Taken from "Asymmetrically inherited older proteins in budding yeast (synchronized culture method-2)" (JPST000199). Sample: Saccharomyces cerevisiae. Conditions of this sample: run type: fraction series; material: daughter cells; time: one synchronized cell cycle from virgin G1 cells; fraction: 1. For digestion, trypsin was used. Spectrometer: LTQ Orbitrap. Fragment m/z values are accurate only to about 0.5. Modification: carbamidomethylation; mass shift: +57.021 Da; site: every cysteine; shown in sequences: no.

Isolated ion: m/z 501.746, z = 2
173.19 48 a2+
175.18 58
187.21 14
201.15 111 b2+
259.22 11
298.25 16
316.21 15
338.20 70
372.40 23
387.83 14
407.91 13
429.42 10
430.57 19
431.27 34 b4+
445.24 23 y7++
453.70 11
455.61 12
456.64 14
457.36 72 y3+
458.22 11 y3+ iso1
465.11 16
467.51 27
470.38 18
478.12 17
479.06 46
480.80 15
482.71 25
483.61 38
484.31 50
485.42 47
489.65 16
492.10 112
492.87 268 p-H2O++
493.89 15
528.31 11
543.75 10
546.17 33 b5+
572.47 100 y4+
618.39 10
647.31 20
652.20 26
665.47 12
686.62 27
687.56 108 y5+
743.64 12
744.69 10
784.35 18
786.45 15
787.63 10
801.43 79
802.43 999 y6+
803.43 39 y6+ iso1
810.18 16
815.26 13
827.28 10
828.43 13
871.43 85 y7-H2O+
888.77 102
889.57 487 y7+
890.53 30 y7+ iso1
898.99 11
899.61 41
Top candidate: ISDDDLYR[+6.0201]
P(correct): 0.99
Competing matches: none found
Modifications: a heavy SILAC label on R8 | Calculated monoisotopic mass: 1001.4761 Da | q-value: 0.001 | Source protein: Cyclin CCL1 (CCL1, P37366) | Taxon: Saccharomyces cerevisiae